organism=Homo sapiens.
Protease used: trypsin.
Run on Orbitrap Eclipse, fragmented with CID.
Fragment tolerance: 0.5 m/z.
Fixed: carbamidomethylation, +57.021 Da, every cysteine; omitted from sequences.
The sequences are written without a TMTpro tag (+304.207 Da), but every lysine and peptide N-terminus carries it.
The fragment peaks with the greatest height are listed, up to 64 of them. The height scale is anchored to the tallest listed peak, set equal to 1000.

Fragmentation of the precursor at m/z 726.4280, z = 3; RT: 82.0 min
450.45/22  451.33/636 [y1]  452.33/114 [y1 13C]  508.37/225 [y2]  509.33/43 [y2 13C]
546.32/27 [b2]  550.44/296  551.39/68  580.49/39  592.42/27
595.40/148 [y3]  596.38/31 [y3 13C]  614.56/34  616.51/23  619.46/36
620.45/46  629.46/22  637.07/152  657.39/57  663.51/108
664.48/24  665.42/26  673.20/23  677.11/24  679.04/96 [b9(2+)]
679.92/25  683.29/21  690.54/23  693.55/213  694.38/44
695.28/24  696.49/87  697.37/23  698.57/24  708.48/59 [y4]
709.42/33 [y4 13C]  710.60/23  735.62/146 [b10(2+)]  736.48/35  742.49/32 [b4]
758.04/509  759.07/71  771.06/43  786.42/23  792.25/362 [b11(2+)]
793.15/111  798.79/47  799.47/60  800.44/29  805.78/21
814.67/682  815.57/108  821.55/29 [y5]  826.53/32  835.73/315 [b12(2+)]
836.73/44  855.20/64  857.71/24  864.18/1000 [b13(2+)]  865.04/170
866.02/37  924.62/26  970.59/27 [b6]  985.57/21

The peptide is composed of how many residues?
The peptide is 14 residues long.

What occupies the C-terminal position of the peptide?
The residue is lysine (K).

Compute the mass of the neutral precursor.
2176.262 Da, where the mass equals 3 times (m/z − 1.00728).

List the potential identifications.
1. QLPVDIQEEILSGK | 99%